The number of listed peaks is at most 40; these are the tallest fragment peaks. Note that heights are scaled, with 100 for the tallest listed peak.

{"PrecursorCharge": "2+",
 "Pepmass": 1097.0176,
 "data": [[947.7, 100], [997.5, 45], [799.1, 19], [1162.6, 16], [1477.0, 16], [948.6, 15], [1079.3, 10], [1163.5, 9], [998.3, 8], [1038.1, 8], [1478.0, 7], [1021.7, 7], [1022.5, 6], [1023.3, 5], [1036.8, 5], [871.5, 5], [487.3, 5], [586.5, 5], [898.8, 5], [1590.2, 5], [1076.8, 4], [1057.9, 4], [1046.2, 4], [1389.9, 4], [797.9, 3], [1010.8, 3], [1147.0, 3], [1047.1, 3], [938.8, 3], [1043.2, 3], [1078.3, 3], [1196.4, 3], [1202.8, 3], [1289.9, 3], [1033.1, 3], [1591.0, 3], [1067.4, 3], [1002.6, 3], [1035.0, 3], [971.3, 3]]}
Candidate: EPYDVISTDYDSYALVSGAK
Reliability: toss-up, 60%
Fragment annotation:
1010.8  y10
1389.9  y13 +TDY
1477.0  y14 +S
1590.2  y15 +I
487.3  b4-H2O
586.5  b5-H2O
1002.6  b9-H2O
1478.0  y14 iso1
1591.0  y15 iso1

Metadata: The sample originates from Selaginella moellendorffii. Proteins were digested with trypsin. MS/MS acquired on Orbitrap Fusion Lumos. Fragment masses are of low resolution, good to about 0.5 m/z.